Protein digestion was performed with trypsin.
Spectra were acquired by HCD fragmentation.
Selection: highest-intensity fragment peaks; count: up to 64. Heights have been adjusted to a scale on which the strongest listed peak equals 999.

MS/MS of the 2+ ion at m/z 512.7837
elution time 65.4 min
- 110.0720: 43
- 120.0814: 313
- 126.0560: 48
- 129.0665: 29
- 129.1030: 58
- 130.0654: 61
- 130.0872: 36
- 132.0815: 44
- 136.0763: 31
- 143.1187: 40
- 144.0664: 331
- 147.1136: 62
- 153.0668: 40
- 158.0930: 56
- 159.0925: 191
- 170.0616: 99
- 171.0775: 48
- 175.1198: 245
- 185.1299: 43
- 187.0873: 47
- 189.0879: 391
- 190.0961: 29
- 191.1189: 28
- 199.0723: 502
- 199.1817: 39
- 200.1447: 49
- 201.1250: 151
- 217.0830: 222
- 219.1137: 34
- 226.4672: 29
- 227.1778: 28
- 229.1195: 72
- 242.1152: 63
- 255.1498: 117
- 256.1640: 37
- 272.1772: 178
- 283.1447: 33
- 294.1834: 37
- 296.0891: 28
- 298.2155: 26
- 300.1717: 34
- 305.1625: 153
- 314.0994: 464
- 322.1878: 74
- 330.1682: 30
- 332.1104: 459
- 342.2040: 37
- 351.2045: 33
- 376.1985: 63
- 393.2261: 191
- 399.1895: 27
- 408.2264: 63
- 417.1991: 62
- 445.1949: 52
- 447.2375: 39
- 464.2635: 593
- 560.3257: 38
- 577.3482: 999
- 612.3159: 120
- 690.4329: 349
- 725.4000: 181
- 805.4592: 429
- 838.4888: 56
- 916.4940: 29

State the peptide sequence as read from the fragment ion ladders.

The neutral mass calculated from the precursor m/z 512.7837 and charge 2+ is 1023.553 Da.

y ladder (C-terminus first), start = water + proton (19.018):
y1 147.1136: +128.0958 = K
y2 294.1834: +147.0698 = F
y3 351.2045: +57.0211 = G
y4 408.2264: +57.0219 = G
y6 612.3159: +204.0895 = maybe F + G; order not shown
y7 725.4000: +113.0841 = L/I
y8 838.4888: +113.0888 = L/I
Final y -> MH+: 186.07 = W

What the steps support is WLL[gap 204.0895]GGFK; they leave the rest open. L is written for L/I.

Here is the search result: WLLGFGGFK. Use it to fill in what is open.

- GF: calculated 204.090, observed 204.0895
Total: 1023.554 Da calculated, 1023.553 Da from the precursor.

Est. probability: 99%
Interpreted peaks: 120.0814 is immonium F, 129.1030 is y1-H2O, 130.0872 is y1-NH3, 147.1136 is y1, 159.0925 is immonium W, 272.1772 is a2, 294.1834 is y2, 300.1717 is b2, 351.2045 is y3, 408.2264 is y4, 612.3159 is y6, 725.4000 is y7, 838.4888 is y8
Likely co-fragmented peptide: DTDILAAFR/2 at m/z 511.27, with 175.1198 is y1, 217.0830 is b2, 322.1878 is y2, 332.1104 is b3, 393.2261 is y3, 445.1949 is b4, 464.2635 is y4, 577.3482 is y5, 690.4329 is y6, 805.4592 is y7